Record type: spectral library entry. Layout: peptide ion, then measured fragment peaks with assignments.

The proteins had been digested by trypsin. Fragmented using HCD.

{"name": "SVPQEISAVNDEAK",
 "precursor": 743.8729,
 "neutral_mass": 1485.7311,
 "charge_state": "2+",
 "mz": [650.825, 833.402, 929.487, 1075.531, 226.118, 255.145, 355.161, 946.490, 912.459, 136.075, 642.316, 928.487, 468.247, 1135.559, 129.102, 244.166, 175.118, 178.249, 341.183, 1006.521, 272.168, 228.133, 456.731, 178.265, 110.071, 197.127, 628.844, 224.040, 725.436, 1066.544, 576.262, 256.166, 675.331, 593.293, 1300.653, 557.300, 746.375, 528.297, 159.112, 276.165, 198.123, 1402.068, 171.112, 463.219, 147.113, 346.692, 368.229, 427.994, 444.874, 201.120, 130.086],
 "intensity": [100, 51, 44, 36, 34, 26, 26, 24, 23, 20, 19, 19, 17, 16, 15, 13, 12, 12, 11, 11, 11, 11, 11, 10, 10, 10, 10, 10, 9, 9, 9, 9, 9, 9, 9, 8, 8, 8, 8, 8, 8, 8, 8, 8, 7, 7, 7, 7, 7, 6, 6],
 "ann": ["y12^2", "y8", "", "y10", "int. PQ", "", "int. PQE", "y9", "", "", "y12-NH3^2", "y9-H2O", "int. PQEI", "", "y1-H2O", "", "", "", "", "", "", "", "", "", "", "int. VP", "", "", "", "", "y5", "a3", "y6", "y11-H2O^2", "y12", "", "y7", "", "a2", "", "int. PQ-CO", "", "int. AV", "", "y1", "", "", "", "", "y2-NH3", "y1-NH3"]}
Confidence in the match: 0.99